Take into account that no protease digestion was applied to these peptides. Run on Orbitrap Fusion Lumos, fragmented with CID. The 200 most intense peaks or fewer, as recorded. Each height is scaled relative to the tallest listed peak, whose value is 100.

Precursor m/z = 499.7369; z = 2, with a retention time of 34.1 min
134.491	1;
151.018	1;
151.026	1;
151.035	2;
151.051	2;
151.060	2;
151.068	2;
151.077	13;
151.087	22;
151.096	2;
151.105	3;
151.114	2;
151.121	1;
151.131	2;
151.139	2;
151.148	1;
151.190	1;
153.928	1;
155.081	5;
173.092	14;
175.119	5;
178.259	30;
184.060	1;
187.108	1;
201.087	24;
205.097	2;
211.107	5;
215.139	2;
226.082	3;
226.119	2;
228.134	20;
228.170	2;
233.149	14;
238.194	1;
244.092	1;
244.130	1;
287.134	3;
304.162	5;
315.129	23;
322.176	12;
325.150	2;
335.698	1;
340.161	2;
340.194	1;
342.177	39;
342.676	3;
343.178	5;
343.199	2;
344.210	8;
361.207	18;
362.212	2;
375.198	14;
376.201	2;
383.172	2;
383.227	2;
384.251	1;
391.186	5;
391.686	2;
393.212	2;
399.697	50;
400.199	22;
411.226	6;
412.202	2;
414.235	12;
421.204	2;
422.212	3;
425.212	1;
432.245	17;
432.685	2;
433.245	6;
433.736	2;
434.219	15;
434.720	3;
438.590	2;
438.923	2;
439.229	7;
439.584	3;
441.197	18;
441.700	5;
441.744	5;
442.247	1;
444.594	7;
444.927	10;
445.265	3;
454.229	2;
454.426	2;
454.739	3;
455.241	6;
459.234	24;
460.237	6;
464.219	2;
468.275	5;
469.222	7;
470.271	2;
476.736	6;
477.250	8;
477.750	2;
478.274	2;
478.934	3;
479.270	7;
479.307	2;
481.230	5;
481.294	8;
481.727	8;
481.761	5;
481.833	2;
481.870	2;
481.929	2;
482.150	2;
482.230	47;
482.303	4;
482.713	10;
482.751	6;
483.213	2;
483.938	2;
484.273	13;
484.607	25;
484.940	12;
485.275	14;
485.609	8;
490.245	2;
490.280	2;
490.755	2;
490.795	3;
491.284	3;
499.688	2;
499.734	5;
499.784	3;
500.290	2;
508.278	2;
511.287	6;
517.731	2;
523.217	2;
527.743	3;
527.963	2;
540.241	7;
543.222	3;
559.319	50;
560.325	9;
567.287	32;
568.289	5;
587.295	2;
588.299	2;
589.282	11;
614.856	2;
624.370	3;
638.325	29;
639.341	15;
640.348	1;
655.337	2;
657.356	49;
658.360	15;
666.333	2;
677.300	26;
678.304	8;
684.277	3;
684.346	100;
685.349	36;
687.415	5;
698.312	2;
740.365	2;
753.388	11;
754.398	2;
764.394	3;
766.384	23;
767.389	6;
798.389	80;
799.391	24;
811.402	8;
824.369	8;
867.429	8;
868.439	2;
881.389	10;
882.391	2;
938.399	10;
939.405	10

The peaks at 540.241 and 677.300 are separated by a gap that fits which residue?
The residue matching the gap of 137.059 is histidine (H), residue mass 137.059.

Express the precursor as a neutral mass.
Neutral mass: 997.459 Da; formula: (m/z − 1.00728) × 2.

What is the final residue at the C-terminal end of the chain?
V = valine.

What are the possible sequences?
AENPQHFGV (secure)

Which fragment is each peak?
322.176 y3, 459.234 y4, 587.295 y5, 684.346 y6, 798.389 y7, 399.697 y7++, 464.219 y8++, 201.087 b2, 315.129 b3, 540.241 b5, 677.300 b6, 824.369 b7, 881.389 b8, 441.197 b8++, 391.186 y7-NH3++, 523.217 b5-NH3, 432.685 b8-NH3++, 173.092 a2, 287.134 a3, 499.734 p++, 340.161 internal NPQ, 391.686 y7-NH3++ isotope, 400.199 y7++ isotope, 441.700 b8++ isotope, 460.237 y4 isotope, 678.304 b6 isotope, 685.349 y6 isotope, 799.391 y7 isotope, 882.391 b8 isotope

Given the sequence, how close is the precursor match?
Against the calculated m/z of 499.7381, the error is -2.5 ppm.

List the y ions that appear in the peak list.
y3, y4, y5, y6, y7 and y8.

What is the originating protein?
MAGUK p55 subfamily member 3 (MPP3, Q13368), residues 407 to 415.